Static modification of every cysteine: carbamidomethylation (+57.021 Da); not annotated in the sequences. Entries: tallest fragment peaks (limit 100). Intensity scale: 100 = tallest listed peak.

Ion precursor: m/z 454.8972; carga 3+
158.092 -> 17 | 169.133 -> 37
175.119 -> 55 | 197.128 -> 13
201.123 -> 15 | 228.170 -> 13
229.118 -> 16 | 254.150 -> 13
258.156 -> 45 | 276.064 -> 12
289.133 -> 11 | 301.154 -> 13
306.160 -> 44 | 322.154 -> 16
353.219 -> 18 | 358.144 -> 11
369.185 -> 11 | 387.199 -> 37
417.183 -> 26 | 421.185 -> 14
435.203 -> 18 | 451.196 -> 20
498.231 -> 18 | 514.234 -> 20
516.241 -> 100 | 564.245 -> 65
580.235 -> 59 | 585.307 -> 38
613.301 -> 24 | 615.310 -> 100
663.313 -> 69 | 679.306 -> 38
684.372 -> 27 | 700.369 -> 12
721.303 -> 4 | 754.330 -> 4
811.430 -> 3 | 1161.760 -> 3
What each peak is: 175.12: y1 +R | 306.16: y2 +M | 435.20: y3 +E | 564.25: y4 +E | 663.31: y5 +V | 228.17: b2 +VK | 301.15: b5 2+ +M[+15.9949]EP | 700.37: b6 +V | 158.09: y1-NH3 | 289.13: y2-NH3
Proposed peptide: VKM[+15.9949]EPVVEEMR
Estimated probability: 98%
Not ruled out: none close
Modifications: oxidation on M3
Error: +1.1 ppm
From protein: Apolipoprotein A-I (APOA1, B5XBH3)
Precursor neutral mass: 1361.670 Da
Order taken from the database: V1-K2, M3-P5

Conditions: Derived from Salmo salar. Recorded for this sample: material: blood plasma. Proteins were proteolysed with trypsin. Tandem mass spectra were obtained on Q Exactive.